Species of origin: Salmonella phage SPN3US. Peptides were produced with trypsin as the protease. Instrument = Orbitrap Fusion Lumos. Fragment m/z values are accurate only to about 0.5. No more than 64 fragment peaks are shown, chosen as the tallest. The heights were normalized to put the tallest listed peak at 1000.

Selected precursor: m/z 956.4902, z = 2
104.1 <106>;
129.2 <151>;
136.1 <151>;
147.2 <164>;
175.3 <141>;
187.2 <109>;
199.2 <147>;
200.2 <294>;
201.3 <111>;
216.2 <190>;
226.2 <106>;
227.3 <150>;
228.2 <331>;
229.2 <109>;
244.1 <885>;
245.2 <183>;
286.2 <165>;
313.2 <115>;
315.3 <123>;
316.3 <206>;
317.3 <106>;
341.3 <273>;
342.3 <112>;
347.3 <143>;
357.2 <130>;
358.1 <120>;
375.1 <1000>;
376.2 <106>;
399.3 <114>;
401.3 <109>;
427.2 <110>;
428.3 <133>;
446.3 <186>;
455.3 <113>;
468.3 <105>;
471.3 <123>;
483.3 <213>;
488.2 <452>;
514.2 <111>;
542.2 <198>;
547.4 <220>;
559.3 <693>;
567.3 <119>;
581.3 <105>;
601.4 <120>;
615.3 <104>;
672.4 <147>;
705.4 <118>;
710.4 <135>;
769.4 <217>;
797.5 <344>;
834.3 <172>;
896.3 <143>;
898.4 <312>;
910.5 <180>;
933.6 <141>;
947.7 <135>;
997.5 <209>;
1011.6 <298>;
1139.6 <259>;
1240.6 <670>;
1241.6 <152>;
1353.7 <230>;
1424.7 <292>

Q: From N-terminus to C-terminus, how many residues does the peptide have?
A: 17 residues in total.

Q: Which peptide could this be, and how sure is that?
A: NEMLAITQTLSYTEAVK - secure

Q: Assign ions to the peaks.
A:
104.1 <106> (Imm-M);
129.2 <151> (y1-H2O);
136.1 <151> (Imm-Y);
147.2 <164> (y1);
175.3 <141> (unassigned);
187.2 <109> (unassigned);
199.2 <147> (unassigned);
200.2 <294> (unassigned);
201.3 <111> (unassigned);
216.2 <190> (a2);
226.2 <106> (unassigned);
227.3 <150> (unassigned);
228.2 <331> (y2-H2O);
229.2 <109> (unassigned);
244.1 <885> (b2);
245.2 <183> (unassigned);
286.2 <165> (unassigned);
313.2 <115> (unassigned);
315.3 <123> (unassigned);
316.3 <206> (unassigned);
317.3 <106> (y3);
341.3 <273> (unassigned);
342.3 <112> (unassigned);
347.3 <143> (unassigned);
357.2 <130> (b3-H2O);
358.1 <120> (unassigned);
375.1 <1000> (b3);
376.2 <106> (b3 iso1);
399.3 <114> (unassigned);
401.3 <109> (unassigned);
427.2 <110> (unassigned);
428.3 <133> (y4-H2O);
446.3 <186> (y4);
455.3 <113> (unassigned);
468.3 <105> (unassigned);
471.3 <123> (b4-NH3);
483.3 <213> (unassigned);
488.2 <452> (b4);
514.2 <111> (unassigned);
542.2 <198> (b5-NH3);
547.4 <220> (y5);
559.3 <693> (b5);
567.3 <119> (unassigned);
581.3 <105> (unassigned);
601.4 <120> (unassigned);
615.3 <104> (unassigned);
672.4 <147> (b6);
705.4 <118> (unassigned);
710.4 <135> (y6);
769.4 <217> (y14^2+);
797.5 <344> (y7);
834.3 <172> (unassigned);
896.3 <143> (unassigned);
898.4 <312> (unassigned);
910.5 <180> (y8);
933.6 <141> (unassigned);
947.7 <135> (p-H2O^2+);
997.5 <209> (unassigned);
1011.6 <298> (y9);
1139.6 <259> (y10);
1240.6 <670> (y11);
1241.6 <152> (y11 iso1);
1353.7 <230> (y12);
1424.7 <292> (y13)

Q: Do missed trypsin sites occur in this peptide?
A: None present.

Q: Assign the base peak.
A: The ion b3 gives the peak at m/z 375.1; it corresponds to the first 3 residues (NEM), charge 1+.

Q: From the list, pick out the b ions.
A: b2, b3, b4, b5 and b6.

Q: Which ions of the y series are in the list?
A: y1, y3, y4, y5, y6, y7, y8, y9, y10, y11, y12, y13 and y14.